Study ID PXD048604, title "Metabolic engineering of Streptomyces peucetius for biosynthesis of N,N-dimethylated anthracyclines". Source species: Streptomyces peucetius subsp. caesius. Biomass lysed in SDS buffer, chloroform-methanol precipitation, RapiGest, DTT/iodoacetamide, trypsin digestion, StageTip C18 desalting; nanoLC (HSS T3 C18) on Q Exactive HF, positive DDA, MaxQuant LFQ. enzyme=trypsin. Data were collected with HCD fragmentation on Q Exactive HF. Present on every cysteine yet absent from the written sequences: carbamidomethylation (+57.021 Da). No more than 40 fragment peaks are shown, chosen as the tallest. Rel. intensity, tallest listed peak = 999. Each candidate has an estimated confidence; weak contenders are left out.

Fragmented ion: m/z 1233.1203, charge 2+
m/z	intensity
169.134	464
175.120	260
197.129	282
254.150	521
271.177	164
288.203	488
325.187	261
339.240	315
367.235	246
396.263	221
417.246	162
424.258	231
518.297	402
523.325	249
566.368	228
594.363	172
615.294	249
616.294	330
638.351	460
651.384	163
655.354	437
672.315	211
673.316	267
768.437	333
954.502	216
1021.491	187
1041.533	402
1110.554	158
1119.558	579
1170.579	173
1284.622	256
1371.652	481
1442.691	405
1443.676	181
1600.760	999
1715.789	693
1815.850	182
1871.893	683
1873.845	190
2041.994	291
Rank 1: AGVPVGLGVDGTASNESGELHTELR, 99%
PTMs: none | Formula: C103H169N31O39 | Monoisotopic mass: 2464.2194 Da | Precursor mass error: +2.7 ppm | Matched intensity: 82% | Cleavages seen: 19 of 24 | Protein: 8-oxoguanine deaminase (OGH68_30125, A0ABY6IE61) | Position in protein: 322-346 | Neutral mass: 2464.226 Da | Order not shown by the fragments: A1-V3, G6-L7, G11-T12, G18-E19
Fragment matches: 169.13 -> internal-VP-28 | 175.12 -> y1 | 197.13 -> internal-VP | 254.15 -> internal-GVP | 271.18 -> y2-17 | 288.20 -> y2 | 325.19 -> b4 | 367.24 -> internal-PVGL | 396.26 -> a5 | 417.25 -> y3 | 424.26 -> b5 | 518.30 -> y4 | 523.33 -> internal-PVGLGV | 566.37 -> a7 | 594.36 -> b7 | 651.38 -> b8 | 655.35 -> y5 | 768.44 -> y6 | 954.50 -> y8 | 1021.49 -> y20^2 | 1041.53 -> y9 | 1110.55 -> y22-18^2 | 1119.56 -> y22^2 | 1170.58 -> y10 | 1284.62 -> y11 | 1371.65 -> y12 | 1442.69 -> y13 | 1600.76 -> y15 | 1715.79 -> y16 | 1871.89 -> y18 | 2041.99 -> y20